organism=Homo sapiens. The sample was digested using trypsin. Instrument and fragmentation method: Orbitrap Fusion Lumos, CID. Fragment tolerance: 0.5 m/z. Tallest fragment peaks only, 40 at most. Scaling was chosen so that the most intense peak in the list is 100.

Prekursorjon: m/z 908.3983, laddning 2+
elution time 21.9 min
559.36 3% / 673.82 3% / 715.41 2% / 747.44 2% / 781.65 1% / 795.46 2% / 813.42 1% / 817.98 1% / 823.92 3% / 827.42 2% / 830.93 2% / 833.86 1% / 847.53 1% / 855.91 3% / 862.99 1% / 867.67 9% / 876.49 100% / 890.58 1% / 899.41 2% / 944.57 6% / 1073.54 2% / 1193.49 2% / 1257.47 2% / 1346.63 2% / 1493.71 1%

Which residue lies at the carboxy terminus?
Serine (S).

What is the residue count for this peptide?
Length: 13 residues.

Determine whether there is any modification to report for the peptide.
Yes. Present: a TMT 6/10/11-plex tag on the N-terminus, carbamidomethylation on C8, oxidation on M10 and carbamidomethylation on C11.

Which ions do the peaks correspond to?
y10 at 1257.47; b3 at 559.36; b6 at 944.57; b7 at 1073.54; b9 at 1346.63; b9^2 at 673.82; b10 at 1493.71; b10^2 at 747.44; b12^2 at 855.91

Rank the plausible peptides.
(tmt)-SLENRDEC(cam)LM(ox)C(cam)GS (0.99)

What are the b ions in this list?
b3, b6, b7, b9, b10 and b12.

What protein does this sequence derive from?
Ribonucleoside-diphosphate reductase large subunit (RRM1, P23921), residues 780 to 792.